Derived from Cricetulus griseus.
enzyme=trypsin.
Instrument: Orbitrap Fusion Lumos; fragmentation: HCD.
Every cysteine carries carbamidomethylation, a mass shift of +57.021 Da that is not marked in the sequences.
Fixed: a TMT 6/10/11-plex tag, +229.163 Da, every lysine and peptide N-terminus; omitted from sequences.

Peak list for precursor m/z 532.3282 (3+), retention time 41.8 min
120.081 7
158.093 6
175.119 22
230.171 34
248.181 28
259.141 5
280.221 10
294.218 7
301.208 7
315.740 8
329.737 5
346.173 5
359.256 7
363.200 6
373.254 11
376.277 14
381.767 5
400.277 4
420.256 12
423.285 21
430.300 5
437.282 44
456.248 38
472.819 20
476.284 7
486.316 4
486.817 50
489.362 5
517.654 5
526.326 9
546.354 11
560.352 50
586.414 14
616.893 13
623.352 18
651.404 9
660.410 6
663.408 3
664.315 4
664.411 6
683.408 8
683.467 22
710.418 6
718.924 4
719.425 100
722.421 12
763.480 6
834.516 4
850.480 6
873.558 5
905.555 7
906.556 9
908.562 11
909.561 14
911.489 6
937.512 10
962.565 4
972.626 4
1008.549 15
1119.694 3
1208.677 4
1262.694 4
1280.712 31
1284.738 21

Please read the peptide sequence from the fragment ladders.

A precursor at m/z 532.3282 with charge 3+ means a neutral mass of 1593.963 Da.

y series, C-terminal end first, starting from the mass of water plus a proton (19.018):
y1 175.119: +156.101 = R
y3 363.200: +188.081 = maybe G + M, or S + T; order not shown
y4 476.284: +113.084 = L/I
y5 623.352: +147.068 = F
y6 722.421: +99.069 = V
y7 850.480: +128.059 = Q
y8 937.512: +87.032 = S
y9 1008.549: +71.037 = A
Spacing between the final y ion and MH+: 586.42 = K(+229.16) with the terminal +229.16

b ions in order from the N-terminus, measured from a proton (1.007):
b? 873.558: +872.551 = an open gap
b? 972.626: +99.068 = V
b? 1119.694: +147.068 = F

That gives KASQVFL(188.081 Da)R; these steps do not settle the rest. Leu and Ile weigh the same, so both are written L.

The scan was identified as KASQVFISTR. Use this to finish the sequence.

Gap 188.081 -> ST (188.080)
Total: 1593.961 Da calculated, 1593.963 Da from the precursor.

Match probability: 99%
Peak assignments: 120.081 [immonium F] | 158.093 [y1-NH3] | 175.119 [y1] | 230.171 [whole tag] | 259.141 [y2-NH3] | 294.218 [b1 2+] | 329.737 [b2 2+] | 346.173 [y3-NH3] | 363.200 [y3] | 373.254 [b3 2+] | 437.282 [b4 2+] | 476.284 [y4] | 486.817 [b5 2+] | 526.326 [precursor-H2O 3+] | 560.352 [b6 2+] | 616.893 [b7 2+] | 623.352 [y5] | 651.404 [b8-H2O 2+] | 660.410 [b8 2+] | 722.421 [y6] | 850.480 [y7] | 873.558 [b4] | 937.512 [y8] | 972.626 [b5] | 1008.549 [y9] | 1119.694 [b6]